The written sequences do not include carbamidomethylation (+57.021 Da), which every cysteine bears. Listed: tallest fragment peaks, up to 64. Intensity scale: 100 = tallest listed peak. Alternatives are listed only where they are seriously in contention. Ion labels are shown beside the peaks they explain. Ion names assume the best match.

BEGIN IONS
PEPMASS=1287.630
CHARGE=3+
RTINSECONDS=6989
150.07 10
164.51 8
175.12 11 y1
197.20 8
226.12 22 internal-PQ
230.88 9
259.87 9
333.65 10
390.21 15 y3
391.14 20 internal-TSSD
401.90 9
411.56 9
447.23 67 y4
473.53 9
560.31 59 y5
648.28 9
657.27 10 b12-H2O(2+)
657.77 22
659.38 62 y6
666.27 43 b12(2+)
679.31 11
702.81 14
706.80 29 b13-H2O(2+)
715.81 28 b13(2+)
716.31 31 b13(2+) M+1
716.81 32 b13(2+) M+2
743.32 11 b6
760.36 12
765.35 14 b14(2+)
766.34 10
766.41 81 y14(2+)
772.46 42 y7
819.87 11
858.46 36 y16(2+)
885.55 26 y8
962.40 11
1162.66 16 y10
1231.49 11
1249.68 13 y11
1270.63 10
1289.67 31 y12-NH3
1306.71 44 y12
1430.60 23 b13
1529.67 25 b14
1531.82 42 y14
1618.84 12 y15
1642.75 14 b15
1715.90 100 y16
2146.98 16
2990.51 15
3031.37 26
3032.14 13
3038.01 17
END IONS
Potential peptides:
- VMDM[Oxidation]LHSMGPDTVVITSSDLPSPQGSNYLIVLGSQR: 55%
- VM[Oxidation]DMLHSMGPDTVVITSSDLPSPQGSNYLIVLGSQR: 35%
- VMDMLHSM[Oxidation]GPDTVVITSSDLPSPQGSNYLIVLGSQR: 5%
Too few site-determining ions to place the modification firmly.
Source protein: Pyridoxal kinase (PDXK, O00764) | Observed mass: 3859.868 Da

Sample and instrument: Derived from Homo sapiens. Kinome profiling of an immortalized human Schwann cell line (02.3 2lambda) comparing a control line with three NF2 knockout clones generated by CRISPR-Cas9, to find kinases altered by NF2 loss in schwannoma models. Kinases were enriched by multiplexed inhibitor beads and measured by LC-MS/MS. Experimental condition: strain: hTERT ipn02.3 2lambda Schwann cell line; material: cultured Schwann cells; genotype: NF2 knockout; clone: NF2 knockout clone 3; medium: DMEM with 10% fetal bovine serum; extract: multiplexed kinase inhibitor bead (MIB) enrichment. enzyme=trypsin. Setup: Q Exactive HF, HCD.